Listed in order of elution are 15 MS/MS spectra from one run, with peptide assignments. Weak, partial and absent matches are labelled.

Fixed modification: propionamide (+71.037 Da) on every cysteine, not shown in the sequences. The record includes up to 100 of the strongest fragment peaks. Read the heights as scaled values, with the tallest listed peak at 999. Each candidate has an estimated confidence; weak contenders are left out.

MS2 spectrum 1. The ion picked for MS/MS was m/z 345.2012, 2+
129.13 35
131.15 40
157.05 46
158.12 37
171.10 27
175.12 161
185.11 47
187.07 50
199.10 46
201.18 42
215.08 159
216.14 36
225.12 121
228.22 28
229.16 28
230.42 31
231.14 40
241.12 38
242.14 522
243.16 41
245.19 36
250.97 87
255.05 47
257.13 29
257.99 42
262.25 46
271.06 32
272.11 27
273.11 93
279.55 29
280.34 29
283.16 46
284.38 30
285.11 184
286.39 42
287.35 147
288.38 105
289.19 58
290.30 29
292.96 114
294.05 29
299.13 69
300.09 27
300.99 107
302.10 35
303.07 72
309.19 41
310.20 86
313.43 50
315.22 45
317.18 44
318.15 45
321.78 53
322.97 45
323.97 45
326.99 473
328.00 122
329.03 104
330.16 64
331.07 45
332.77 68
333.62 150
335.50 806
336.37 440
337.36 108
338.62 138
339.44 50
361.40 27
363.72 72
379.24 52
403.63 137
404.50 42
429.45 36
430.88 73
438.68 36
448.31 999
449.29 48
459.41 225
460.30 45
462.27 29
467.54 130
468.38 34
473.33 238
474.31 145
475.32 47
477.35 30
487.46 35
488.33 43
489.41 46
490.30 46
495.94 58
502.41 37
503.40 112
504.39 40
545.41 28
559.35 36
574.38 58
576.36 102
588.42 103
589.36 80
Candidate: unknown

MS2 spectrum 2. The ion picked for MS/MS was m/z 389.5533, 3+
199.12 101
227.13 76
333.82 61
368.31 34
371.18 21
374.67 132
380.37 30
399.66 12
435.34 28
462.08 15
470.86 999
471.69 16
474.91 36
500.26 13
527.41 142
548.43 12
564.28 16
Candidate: IIAAHQQMVR (good)
Elemental formula: C50H87N17O13S | Theoretical neutral mass: 1165.6390 Da | Residues the ladder does not order: A4-R10
Explained peaks:
- 199.12: a2
- 227.13: b2
- 435.34: y7^2
- 470.86: y8^2
- 527.41: y9^2

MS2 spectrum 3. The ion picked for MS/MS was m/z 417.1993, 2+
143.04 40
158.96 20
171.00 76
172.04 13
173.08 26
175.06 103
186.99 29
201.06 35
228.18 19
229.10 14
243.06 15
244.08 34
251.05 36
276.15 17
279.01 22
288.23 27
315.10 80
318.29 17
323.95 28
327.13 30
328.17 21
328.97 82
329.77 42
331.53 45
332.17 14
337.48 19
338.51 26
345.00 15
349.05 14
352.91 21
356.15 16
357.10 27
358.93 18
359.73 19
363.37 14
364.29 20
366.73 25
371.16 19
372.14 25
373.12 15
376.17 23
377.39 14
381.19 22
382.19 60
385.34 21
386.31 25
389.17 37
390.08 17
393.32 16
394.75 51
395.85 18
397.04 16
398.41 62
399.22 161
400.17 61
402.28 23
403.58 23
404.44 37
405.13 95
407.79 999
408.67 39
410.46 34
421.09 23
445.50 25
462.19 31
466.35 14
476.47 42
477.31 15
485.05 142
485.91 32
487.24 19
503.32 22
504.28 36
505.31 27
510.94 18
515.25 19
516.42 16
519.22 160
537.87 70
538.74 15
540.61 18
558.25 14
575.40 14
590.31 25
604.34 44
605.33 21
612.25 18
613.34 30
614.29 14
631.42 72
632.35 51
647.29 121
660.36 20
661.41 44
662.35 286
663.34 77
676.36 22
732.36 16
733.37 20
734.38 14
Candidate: DAGAGWTR (good)
Elemental formula: C35H52N12O12 | Theoretical neutral mass: 832.3828 Da | Residues the ladder does not order: D1-A2, W6-T7
Explained peaks:
- 175.06: y1
- 186.99: b2
- 244.08: b3
- 315.10: b4
- 372.14: b5
- 407.79: p-18^2
- 462.19: y3
- 519.22: y4
- 590.31: y5
- 647.29: y6

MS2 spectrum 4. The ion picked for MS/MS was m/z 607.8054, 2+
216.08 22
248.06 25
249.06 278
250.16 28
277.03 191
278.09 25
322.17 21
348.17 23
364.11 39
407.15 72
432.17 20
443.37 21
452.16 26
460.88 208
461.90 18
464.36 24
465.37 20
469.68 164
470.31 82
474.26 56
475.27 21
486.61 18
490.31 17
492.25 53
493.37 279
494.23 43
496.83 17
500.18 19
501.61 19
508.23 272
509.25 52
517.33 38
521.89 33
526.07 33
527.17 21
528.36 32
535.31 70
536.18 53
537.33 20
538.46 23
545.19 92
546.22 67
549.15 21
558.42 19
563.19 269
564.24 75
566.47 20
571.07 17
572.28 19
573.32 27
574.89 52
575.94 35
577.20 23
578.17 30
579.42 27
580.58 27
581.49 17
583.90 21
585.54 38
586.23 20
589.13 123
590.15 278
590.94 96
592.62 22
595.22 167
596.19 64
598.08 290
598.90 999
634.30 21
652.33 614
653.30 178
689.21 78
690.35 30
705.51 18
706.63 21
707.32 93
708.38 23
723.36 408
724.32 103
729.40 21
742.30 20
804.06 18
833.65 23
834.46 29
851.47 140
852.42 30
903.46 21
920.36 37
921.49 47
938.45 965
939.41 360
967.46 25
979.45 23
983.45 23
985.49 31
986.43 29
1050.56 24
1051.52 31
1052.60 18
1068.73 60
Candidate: unknown

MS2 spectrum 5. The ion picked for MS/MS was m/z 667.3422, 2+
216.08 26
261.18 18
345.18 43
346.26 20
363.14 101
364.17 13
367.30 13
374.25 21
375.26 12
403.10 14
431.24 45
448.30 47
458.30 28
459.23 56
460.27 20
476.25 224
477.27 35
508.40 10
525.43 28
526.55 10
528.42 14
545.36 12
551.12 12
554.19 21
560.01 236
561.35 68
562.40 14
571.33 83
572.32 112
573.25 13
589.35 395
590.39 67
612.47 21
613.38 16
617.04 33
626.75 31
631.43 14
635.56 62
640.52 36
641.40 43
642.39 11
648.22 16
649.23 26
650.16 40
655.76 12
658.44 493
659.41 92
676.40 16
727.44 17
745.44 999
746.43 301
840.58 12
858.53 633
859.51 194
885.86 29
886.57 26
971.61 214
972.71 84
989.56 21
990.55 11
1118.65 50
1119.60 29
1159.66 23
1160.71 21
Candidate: not identified

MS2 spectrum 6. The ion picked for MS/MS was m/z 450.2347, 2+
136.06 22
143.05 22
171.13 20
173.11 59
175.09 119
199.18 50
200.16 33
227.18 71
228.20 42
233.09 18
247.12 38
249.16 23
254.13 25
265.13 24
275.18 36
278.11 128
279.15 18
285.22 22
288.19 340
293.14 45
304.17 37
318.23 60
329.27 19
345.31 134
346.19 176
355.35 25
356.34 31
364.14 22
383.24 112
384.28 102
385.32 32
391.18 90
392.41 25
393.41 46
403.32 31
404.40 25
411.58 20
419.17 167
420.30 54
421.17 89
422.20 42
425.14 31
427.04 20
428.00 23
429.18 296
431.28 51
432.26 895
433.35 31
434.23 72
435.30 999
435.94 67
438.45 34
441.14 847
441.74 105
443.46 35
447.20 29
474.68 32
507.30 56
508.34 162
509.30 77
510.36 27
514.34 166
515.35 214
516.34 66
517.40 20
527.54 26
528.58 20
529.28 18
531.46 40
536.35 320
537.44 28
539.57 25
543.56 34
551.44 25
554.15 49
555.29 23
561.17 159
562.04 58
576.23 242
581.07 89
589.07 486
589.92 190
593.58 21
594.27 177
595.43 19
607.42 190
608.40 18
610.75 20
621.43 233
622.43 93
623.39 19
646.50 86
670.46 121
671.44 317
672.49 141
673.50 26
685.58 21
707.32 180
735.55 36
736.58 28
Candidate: EYATFLR (good)
Elemental formula: C42H62N10O12 | Theoretical neutral mass: 898.4549 Da | Residues the ladder does not order: E1-Y2
Explained peaks:
- 136.06: Imm-Y
- 175.09: y1
- 265.13: a2
- 275.18: b2-18
- 288.19: y2
- 293.14: b2
- 346.19: b3-18
- 364.14: b3
- 435.30: y3
- 441.14: p-18^2
- 447.20: b4-18
- 536.35: y4
- 537.44: y4 M+1
- 594.27: b5-18
- 595.43: b5-18 M+1
- 607.42: y5
- 608.40: y5 M+1
- 707.32: b6-18

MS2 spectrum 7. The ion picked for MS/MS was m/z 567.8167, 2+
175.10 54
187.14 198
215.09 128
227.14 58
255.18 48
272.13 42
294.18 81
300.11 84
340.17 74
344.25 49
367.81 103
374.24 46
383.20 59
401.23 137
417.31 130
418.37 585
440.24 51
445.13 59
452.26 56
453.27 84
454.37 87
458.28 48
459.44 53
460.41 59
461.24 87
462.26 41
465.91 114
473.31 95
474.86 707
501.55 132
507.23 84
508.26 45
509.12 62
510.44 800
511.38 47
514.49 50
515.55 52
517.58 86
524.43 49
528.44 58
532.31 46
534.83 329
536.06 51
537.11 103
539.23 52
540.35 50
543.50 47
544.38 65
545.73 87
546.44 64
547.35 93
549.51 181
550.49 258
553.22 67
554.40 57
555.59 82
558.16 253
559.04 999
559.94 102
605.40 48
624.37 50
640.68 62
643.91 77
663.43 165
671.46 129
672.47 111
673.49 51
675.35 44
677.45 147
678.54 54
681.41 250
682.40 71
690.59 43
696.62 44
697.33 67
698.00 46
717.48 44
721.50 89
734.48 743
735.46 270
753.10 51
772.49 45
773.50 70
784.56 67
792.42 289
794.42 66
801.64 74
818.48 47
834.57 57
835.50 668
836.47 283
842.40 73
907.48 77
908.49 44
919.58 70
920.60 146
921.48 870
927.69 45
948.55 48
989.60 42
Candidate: DALTGLFNKR (firm)
Elemental formula: C50H83N15O15 | Theoretical neutral mass: 1133.6193 Da | Residues the ladder does not order: L6-F7, N8-K9
Explained peaks:
- 175.10: y1
- 187.14: b2
- 272.13: a3
- 300.11: b3
- 367.81: y6^2
- 383.20: b4-18
- 401.23: b4
- 417.31: y3
- 418.37: y7^2
- 440.24: b5-18
- 458.28: b5
- 474.86: y8^2
- 510.44: y9^2
- 547.35: y4-17
- 559.04: p-18^2
- 677.45: y5
- 678.54: y5 M+1
- 717.48: y6-17
- 734.48: y6
- 735.46: y6 M+1
- 818.48: y7-17
- 835.50: y7
- 836.47: y7 M+1
- 948.55: y8

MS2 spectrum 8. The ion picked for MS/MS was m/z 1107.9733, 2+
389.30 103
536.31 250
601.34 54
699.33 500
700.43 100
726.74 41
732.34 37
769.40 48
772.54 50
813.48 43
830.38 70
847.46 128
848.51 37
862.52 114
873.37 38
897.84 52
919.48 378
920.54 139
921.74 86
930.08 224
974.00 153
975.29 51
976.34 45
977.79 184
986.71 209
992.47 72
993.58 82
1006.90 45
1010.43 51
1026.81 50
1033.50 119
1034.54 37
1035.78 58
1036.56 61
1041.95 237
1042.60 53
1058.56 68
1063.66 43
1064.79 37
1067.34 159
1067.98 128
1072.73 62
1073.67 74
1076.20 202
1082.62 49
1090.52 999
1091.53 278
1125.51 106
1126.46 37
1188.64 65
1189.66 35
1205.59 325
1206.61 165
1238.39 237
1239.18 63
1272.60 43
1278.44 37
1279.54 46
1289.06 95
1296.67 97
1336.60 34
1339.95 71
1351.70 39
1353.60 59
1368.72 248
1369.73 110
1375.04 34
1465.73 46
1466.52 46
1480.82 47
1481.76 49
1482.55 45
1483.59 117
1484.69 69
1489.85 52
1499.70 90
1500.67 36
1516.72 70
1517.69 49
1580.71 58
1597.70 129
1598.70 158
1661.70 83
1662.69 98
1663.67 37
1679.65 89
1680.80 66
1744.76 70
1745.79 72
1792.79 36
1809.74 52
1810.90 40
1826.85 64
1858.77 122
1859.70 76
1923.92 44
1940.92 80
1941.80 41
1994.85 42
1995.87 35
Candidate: SGVLNM[+15.9949]NDYDGNGYYFNAGK (firm)
Elemental formula: C96H135N25O34S | Theoretical neutral mass: 2213.9324 Da | Residues the ladder does not order: S1-V3, A18-K20
Explained peaks:
- 389.30: y4
- 536.31: y5
- 601.34: b6-17
- 699.33: y6
- 700.43: y6 M+1
- 732.34: b7
- 830.38: b8-17
- 847.46: b8
- 848.51: b8 M+1
- 862.52: y7
- 919.48: y8
- 920.54: y8 M+1
- 930.08: y16^2
- 986.71: y17^2
- 992.47: b9-18
- 993.58: b9-17
- 1010.43: b9
- 1033.50: y9
- 1034.54: y9 M+1
- 1090.52: y10
- 1091.53: y10 M+1
- 1125.51: b10
- 1126.46: b10 M+1
- 1205.59: y11
- 1206.61: y11 M+1
- 1278.44: b12-18
- 1279.54: b12-17
- 1296.67: b12
- 1336.60: b13-17
- 1353.60: b13
- 1368.72: y12
- 1369.73: y12 M+1
- 1465.73: y13-18
- 1483.59: y13
- 1484.69: y13 M+1
- 1499.70: b14-17
- 1500.67: b14-17 M+1
- 1516.72: b14
- 1517.69: b14 M+1
- 1580.71: y14-17
- 1597.70: y14
- 1598.70: y14 M+1
- 1661.70: b15-18
- 1662.69: b15-17
- 1663.67: b15-17 M+1
- 1679.65: b15
- 1680.80: b15 M+1
- 1744.76: y15
- 1745.79: y15 M+1
- 1809.74: b16-17
- 1810.90: b16-17 M+1
- 1826.85: b16
- 1858.77: y16
- 1859.70: y16 M+1
- 1923.92: b17-17
- 1940.92: b17
- 1941.80: b17 M+1
- 1994.85: b18-17
- 1995.87: b18-17 M+1

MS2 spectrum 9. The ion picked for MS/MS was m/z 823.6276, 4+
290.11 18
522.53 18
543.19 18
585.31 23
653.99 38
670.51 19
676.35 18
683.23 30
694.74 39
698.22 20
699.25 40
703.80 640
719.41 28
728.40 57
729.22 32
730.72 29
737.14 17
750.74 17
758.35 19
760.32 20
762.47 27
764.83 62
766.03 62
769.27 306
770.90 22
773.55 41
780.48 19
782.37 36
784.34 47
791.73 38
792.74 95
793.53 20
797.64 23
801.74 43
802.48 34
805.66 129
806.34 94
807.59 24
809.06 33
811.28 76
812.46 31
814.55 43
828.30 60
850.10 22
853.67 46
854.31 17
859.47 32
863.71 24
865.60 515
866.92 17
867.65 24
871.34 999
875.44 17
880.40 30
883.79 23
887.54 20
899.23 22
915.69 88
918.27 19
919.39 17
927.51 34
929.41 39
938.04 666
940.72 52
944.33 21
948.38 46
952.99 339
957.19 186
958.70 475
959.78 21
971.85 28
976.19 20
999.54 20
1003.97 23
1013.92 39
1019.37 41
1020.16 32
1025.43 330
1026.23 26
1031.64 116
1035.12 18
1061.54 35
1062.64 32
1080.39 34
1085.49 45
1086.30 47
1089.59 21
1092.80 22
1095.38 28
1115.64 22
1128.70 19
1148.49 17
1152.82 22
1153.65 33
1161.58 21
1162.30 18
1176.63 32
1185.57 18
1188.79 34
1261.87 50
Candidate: unknown

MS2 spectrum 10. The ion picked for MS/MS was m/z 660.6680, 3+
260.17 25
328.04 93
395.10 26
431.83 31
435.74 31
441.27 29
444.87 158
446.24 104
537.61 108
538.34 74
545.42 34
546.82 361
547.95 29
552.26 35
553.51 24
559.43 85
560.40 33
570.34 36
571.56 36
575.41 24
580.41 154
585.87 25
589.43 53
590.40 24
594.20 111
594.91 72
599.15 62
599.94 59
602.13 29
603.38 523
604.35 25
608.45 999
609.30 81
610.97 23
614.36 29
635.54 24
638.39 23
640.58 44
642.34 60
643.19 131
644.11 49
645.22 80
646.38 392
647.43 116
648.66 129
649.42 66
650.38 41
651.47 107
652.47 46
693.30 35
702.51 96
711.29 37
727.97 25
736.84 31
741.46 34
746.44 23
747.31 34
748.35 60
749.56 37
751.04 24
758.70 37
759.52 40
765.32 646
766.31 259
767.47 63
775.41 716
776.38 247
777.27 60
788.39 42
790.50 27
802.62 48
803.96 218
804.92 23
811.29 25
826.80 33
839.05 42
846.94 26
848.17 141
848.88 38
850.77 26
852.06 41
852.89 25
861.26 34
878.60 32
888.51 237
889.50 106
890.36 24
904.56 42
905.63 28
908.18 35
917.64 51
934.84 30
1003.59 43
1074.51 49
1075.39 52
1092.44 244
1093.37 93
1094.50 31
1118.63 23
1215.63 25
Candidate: not identified

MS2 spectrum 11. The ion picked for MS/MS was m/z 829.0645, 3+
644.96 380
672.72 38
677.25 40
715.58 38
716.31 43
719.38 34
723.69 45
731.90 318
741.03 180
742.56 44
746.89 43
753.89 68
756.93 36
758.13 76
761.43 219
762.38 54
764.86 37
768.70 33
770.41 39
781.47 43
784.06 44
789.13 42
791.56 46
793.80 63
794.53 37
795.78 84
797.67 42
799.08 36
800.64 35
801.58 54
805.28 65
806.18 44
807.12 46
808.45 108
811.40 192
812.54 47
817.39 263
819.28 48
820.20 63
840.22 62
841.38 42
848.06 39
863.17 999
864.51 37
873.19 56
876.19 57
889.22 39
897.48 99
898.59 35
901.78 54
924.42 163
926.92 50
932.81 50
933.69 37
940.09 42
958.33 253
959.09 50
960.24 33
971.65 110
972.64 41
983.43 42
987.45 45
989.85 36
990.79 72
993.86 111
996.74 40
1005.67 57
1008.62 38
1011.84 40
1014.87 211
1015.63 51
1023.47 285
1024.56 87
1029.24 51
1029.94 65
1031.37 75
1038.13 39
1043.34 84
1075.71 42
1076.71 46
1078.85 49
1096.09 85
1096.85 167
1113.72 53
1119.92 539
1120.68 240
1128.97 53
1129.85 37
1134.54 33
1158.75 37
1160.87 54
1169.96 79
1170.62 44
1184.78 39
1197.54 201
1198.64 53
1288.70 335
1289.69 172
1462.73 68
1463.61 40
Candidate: M[+15.9949]VADASGIYVCPGYYNSSIFLK (good)
Elemental formula: C113H169N25O34S2 | Theoretical neutral mass: 2484.1705 Da | Residues the ladder does not order: M1-V2, A3-I8, P12-G13, N16-K22
Explained peaks:
- 644.96: y11^2
- 731.90: y12^2
- 761.43: b8
- 762.38: b8 M+1
- 808.45: y7
- 863.17: y14^2
- 924.42: b9
- 971.65: y8
- 972.64: y8 M+1
- 1023.47: b10
- 1024.56: b10 M+1
- 1119.92: y20^2
- 1134.54: y9
- 1197.54: b11
- 1198.64: b11 M+1
- 1288.70: y11
- 1289.69: y11 M+1
- 1462.73: y12
- 1463.61: y12 M+1

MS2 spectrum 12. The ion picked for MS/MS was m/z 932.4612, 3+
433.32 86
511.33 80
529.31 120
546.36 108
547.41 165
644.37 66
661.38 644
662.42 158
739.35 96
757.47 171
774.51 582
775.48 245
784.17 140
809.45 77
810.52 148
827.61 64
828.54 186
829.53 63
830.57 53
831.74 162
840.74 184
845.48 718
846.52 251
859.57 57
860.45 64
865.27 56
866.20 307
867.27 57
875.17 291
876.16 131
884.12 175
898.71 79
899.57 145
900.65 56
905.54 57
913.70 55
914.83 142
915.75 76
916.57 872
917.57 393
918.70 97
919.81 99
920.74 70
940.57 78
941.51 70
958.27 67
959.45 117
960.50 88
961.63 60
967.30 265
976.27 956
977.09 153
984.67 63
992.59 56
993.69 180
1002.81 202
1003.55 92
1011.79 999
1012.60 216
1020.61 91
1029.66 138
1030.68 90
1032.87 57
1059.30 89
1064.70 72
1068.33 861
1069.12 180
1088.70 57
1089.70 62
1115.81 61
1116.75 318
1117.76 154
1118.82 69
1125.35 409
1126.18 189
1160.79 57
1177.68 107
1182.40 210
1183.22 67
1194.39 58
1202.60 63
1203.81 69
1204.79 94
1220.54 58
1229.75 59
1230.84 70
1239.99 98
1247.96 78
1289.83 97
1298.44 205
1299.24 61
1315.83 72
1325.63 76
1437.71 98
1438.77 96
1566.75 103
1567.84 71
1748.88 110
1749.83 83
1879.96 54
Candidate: TVTSGTPLAMEEGYELSIAAIDIDGNK (firm)
Elemental formula: C120H195N29O45S | Theoretical neutral mass: 2794.3583 Da | Residues the ladder does not order: T1-V2, S4-T6, P7-L8, E12-Y14, G25-K27
Explained peaks:
- 433.32: y4
- 529.31: b6-18 or y5-17
- 546.36: y5
- 547.41: b6
- 661.38: y6
- 662.42: y6 M+1
- 757.47: b8
- 774.51: y7
- 775.48: y7 M+1
- 784.17: b15^2
- 810.52: b9-18
- 827.61: y8-18
- 828.54: b9
- 829.53: b9 M+1
- 840.74: b16^2
- 845.48: y8
- 846.52: y8 M+1
- 875.17: b17-18^2
- 884.12: b17^2
- 899.57: y9-17
- 900.65: y9-17 M+1
- 916.57: y9
- 917.57: y9 M+1
- 940.57: b18^2
- 959.45: b10
- 960.50: b10 M+1
- 967.30: b19-18^2
- 976.27: b19^2
- 984.67: y18^2
- 1002.81: b20-18^2
- 1011.79: b20^2
- 1029.66: y10
- 1030.68: y10 M+1
- 1059.30: b21-18^2
- 1068.33: b21^2
- 1088.70: b11
- 1116.75: y11
- 1117.76: y11 M+1
- 1125.35: y21^2
- 1182.40: b23^2
- 1229.75: y12
- 1230.84: b24-18^2
- 1239.99: b24^2
- 1247.96: y24^2
- 1298.44: y25^2
- 1437.71: b14
- 1438.77: b14 M+1
- 1566.75: b15
- 1567.84: b15 M+1
- 1748.88: b17-18
- 1749.83: b17-18 M+1
- 1879.96: b18

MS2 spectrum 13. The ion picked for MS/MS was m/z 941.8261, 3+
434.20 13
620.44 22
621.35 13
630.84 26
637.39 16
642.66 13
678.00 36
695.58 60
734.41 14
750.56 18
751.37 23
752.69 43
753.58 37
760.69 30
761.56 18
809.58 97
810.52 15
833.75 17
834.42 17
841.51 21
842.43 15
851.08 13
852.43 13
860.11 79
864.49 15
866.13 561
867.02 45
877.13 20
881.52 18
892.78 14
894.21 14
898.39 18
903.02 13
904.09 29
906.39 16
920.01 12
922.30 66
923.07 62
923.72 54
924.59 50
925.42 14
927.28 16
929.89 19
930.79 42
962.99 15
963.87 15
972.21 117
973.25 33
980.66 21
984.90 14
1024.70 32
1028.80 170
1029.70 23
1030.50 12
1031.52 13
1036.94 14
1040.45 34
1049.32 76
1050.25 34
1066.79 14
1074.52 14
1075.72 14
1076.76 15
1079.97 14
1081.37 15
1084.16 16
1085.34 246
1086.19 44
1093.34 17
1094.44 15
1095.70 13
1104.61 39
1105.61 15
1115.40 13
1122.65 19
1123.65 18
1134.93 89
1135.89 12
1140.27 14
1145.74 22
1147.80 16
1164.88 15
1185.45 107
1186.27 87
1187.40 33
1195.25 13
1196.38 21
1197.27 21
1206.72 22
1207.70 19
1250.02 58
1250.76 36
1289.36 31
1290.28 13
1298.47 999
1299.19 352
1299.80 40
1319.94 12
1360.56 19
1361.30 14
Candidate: NNPETVLIVLLIDERPEEVTDMQR (firm)
Elemental formula: C121H203N33O42S | Theoretical neutral mass: 2822.4484 Da | Residues the ladder does not order: P3-E4, I12-E14, P16-R24
Explained peaks:
- 630.84: y10^2
- 809.58: y13^2
- 866.13: y14^2
- 972.21: y16^2
- 980.66: b9
- 1028.80: y17^2
- 1085.34: y18^2
- 1104.61: y9
- 1105.61: y9 M+1
- 1134.93: y19^2
- 1185.45: y20^2
- 1206.72: b11
- 1207.70: b11 M+1
- 1298.47: y22^2

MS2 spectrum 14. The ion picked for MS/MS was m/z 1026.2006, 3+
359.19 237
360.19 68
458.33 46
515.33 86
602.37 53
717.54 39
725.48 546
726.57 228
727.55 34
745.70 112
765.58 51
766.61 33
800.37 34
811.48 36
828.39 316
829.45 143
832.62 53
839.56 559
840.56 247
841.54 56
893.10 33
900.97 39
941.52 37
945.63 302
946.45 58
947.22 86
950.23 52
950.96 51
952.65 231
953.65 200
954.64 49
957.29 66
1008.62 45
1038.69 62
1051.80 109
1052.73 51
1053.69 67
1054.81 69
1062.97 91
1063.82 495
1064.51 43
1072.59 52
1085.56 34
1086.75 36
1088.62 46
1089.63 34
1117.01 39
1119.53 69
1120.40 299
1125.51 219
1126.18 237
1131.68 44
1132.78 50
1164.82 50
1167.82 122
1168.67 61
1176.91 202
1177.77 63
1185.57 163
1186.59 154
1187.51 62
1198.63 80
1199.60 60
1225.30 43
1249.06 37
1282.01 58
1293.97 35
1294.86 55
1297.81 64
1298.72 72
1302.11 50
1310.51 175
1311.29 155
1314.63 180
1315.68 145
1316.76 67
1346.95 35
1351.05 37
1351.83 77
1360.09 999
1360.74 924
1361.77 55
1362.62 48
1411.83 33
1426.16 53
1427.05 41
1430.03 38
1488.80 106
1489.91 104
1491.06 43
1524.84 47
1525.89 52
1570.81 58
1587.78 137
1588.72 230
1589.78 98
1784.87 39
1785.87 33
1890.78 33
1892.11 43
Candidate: ILPEEDMPFLEDGTPVELVLNPLGVPSR (firm)
Elemental formula: C139H222N32O44S | Theoretical neutral mass: 3075.5838 Da | Residues the ladder does not order: I1-M7, P8-F9, D12-T14, P15-E17, P26-R28
Explained peaks:
- 359.19: y3
- 360.19: y3 M+1
- 458.33: y4
- 515.33: y5
- 725.48: y7
- 726.57: y7 M+1
- 745.70: y14^2
- 800.37: a7
- 828.39: b7
- 829.45: b7 M+1
- 839.56: y8
- 840.56: y8 M+1
- 952.65: y9
- 1051.80: y10
- 1052.73: y10 M+1
- 1062.97: b19^2
- 1072.59: b9
- 1125.51: y21^2
- 1164.82: y11
- 1167.82: b21-18^2
- 1176.91: b21^2
- 1185.57: b10
- 1186.59: b10 M+1
- 1225.30: b22^2
- 1310.51: b24^2
- 1314.63: b11
- 1315.68: b11 M+1
- 1360.09: b25^2
- 1587.78: b14
- 1892.11: y18

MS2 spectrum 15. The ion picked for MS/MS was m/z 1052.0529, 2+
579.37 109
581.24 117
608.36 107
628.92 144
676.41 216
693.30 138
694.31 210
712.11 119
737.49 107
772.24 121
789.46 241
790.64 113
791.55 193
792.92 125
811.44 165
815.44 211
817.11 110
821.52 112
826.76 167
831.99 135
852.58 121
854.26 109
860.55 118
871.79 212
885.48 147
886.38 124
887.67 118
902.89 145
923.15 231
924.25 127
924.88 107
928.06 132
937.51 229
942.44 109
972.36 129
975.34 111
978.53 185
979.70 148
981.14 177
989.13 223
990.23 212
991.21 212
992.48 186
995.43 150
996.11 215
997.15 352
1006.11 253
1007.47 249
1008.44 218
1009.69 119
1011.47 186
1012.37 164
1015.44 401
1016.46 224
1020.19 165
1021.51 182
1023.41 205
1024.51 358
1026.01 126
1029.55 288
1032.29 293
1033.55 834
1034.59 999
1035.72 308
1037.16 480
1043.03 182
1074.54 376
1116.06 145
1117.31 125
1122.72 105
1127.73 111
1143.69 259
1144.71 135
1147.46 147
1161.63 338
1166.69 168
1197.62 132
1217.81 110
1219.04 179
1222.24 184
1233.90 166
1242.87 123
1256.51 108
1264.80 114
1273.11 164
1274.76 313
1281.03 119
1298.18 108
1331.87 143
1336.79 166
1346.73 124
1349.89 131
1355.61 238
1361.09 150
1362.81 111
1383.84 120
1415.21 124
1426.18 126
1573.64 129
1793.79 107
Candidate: DITGLETVLSGFFGSVGLYK (good)
Elemental formula: C98H151N21O30 | Theoretical neutral mass: 2102.0936 Da | Residues the ladder does not order: D1-T3, G4-V8, G11-S15, V16-K20
Explained peaks:
- 579.37: y5
- 811.44: b8-18
- 887.67: y17^2
- 942.44: b9
- 1011.47: b10-18
- 1029.55: b10
- 1043.03: p-18^2
- 1074.54: y10
- 1161.63: y11
- 1274.76: y12

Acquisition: Differential ultracentrifugation (10 000 S and 100 S), protein extraction, SDS-PAGE with 10 slices per lane, in-gel trypsin digestion, C18 ZipTip cleanup, Easy-nLC II nano-HPLC with LTQ Orbitrap Velos MS/MS. Sample conditions: run type: fraction series; organism: Methanosaeta and Candidatus Velamenicoccus archaeovorus (enrichment culture); material: cells; medium: methanogenic medium with limonene as carbon source; extract: 10 000 S pellet (10kS cells); fraction: gel slice 02. Enzymatic digestion was performed using trypsin. Acquisition: CID on LTQ Orbitrap Velos. Fragment m/z values are accurate only to about 0.5.